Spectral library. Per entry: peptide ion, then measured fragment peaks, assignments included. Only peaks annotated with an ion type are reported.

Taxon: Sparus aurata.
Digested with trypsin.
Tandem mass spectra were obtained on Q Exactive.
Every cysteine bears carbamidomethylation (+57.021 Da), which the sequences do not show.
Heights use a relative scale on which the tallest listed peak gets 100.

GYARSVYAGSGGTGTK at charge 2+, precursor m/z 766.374
1. m=112.0868;h=8 = immonium R-17
2. m=129.1017;h=13 = y1-18
3. m=130.0859;h=7 = y1-17
4. m=136.0751;h=51 = immonium Y
5. m=147.1120;h=17 = y1
6. m=193.0964;h=36 = a2
7. m=221.0910;h=48 = b2
8. m=248.1593;h=4 = y2
9. m=292.1277;h=21 = b3
10. m=305.1812;h=6 = y3
11. m=332.1590;h=4 = int SVY-18
12. m=350.1697;h=12 = int SVY
13. m=379.1611;h=3 = int YAGS
14. m=406.2288;h=4 = y4
15. m=445.2431;h=3 = y5-18
16. m=463.2519;h=37 = y5
17. m=520.2704;h=14 = y6
18. m=607.3046;h=9 = y7
19. m=646.3118;h=5 = y8-18
20. m=664.3223;h=54 = y8
21. m=717.3480;h=5 = y9-18
22. m=735.3590;h=49 = y9
23. m=880.4120;h=7 = y10-18
24. m=898.4217;h=100 = y10
25. m=997.4908;h=29 = y11
26. m=1066.5055;h=10 = y12-18
27. m=1084.5209;h=83 = y12
Conf.: fairly confident

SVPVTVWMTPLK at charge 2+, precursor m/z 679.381
1. m=104.0526;h=2 = immonium M
2. m=129.1016;h=10 = y1-18
3. m=130.0856;h=6 = y1-17
4. m=147.1119;h=17 = y1
5. m=159.0908;h=5 = immonium W
6. m=159.1119;h=61 = a2
7. m=169.1325;h=100 = int VP-28
8. m=171.1118;h=2 = int TP-28
9. m=173.1275;h=6 = int VT-28
10. m=183.1117;h=2 = int VT-18
11. m=183.1481;h=5 = int PL-28
12. m=187.1066;h=13 = b2
13. m=197.1273;h=54 = int VP
14. m=199.1066;h=1 = int TP
15. m=201.1222;h=9 = int VT
16. m=211.1428;h=4 = int PL
17. m=260.1955;h=3 = y2
18. m=280.1639;h=16 = int PVT-18
19. m=284.1585;h=4 = b3
20. m=286.1529;h=2 = int VW
21. m=298.1743;h=28 = int PVT
22. m=312.1900;h=1 = int TPL
23. m=318.1255;h=2 = int WM
24. m=339.2373;h=3 = y3-18
25. m=357.2473;h=45 = y3
26. m=387.2008;h=4 = int TVW
27. m=397.2422;h=8 = int VPVT
28. m=419.1712;h=4 = int WMT
29. m=440.2843;h=2 = y4-18
30. m=458.2946;h=18 = y4
31. m=466.2650;h=2 = b5-18
32. m=518.2411;h=3 = int TVWM
33. m=571.3247;h=2 = y5-18
34. m=577.3218;h=11 = y10-18^2+
35. m=583.3207;h=5 = int PVTVW
36. m=586.3275;h=20 = y10^2+
37. m=589.3339;h=12 = y5
38. m=714.3591;h=4 = int PVTVWM
39. m=757.4001;h=3 = y6-18
40. m=775.4118;h=41 = y6
41. m=874.4797;h=20 = y7
42. m=957.5175;h=4 = y8-18
43. m=975.5267;h=76 = y8
44. m=1074.5948;h=16 = y9
45. m=1171.6470;h=20 = y10
Conf.: confident

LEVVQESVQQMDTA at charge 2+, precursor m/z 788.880
1. m=173.0914;h=11 = y2-18
2. m=191.1018;h=41 = y2
3. m=215.1381;h=31 = a2
4. m=243.1329;h=100 = b2
5. m=288.1177;h=14 = y3-18
6. m=306.1282;h=5 = y3
7. m=315.1648;h=7 = int SVQ
8. m=327.1283;h=6 = int QES-18
9. m=327.2007;h=7 = int VVQ
10. m=330.1098;h=5 = int MDT-18
11. m=342.2008;h=59 = b3
12. m=345.1387;h=4 = int QES
13. m=348.1206;h=8 = int MDT
14. m=357.1744;h=9 = int VQE
15. m=375.1316;h=9 = int QMD
16. m=413.2741;h=6 = a4
17. m=419.1577;h=10 = y4-18
18. m=441.2689;h=12 = b4
19. m=443.2220;h=11 = int SVQQ
20. m=444.2037;h=7 = int VQES
21. m=456.2437;h=7 = int EVVQ
22. m=503.1892;h=7 = int QQMD
23. m=547.2154;h=10 = y5-18
24. m=569.3271;h=9 = b5
25. m=675.2728;h=12 = y6-18
26. m=698.3688;h=10 = b6
27. m=767.3906;h=11 = b7-18
28. m=785.4030;h=9 = b7
29. m=866.4594;h=8 = b8-18
30. m=884.4726;h=6 = b8
Conf.: confident